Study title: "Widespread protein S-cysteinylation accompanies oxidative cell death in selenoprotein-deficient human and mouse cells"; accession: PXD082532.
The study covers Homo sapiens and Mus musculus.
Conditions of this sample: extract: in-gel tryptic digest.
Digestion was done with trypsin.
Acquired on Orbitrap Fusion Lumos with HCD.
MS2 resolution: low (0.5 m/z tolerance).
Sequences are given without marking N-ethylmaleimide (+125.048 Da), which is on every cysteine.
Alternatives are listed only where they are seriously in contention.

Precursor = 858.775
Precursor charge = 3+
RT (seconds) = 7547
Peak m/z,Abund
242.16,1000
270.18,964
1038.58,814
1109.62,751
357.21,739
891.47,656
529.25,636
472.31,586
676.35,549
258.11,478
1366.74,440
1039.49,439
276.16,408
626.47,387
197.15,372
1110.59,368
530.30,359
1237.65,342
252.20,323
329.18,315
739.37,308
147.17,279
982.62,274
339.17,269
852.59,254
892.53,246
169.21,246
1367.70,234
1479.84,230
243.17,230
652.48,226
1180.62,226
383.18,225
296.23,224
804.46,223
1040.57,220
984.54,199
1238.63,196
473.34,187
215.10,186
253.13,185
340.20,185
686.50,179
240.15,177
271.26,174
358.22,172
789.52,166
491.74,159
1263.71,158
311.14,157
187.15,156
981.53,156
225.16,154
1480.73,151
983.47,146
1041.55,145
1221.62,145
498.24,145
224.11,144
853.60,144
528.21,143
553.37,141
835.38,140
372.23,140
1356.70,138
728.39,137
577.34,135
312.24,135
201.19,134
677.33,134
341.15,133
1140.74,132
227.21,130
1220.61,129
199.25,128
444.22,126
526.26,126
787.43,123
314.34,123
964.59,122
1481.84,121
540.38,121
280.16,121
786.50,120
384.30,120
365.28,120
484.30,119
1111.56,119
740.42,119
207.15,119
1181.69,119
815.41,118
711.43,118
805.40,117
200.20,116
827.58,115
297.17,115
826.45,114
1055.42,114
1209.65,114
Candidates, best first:
1. (+42.01)-NLSPVVSNELLEQAFSQFGPVEK [0.55]
2. other [0.45]
Annotated peaks: y1 147.17; a2 242.16; b2-H2O 252.20; b2 270.18; y2 276.16; a3 329.18; b3 357.21; y4 472.31; y4 isotope 473.34; y5 529.25; b5 553.37; b6 652.48; y6 676.35; y6 isotope 677.33; a7 711.43; b7 739.37; y7-NH3 787.43; y7 804.46; y7 isotope 805.40; y8 891.47; y8 isotope 892.53; b9 982.62; b9 isotope 983.47; y9 1038.58; y9 isotope 1039.49; y10 1109.62; y10 isotope 1110.59; y22++ 1209.65; y11-NH3 1220.61; y11 1237.65; y11 isotope 1238.63; y12 1366.74; y12 isotope 1367.70; y13 1479.84; y13 isotope 1480.73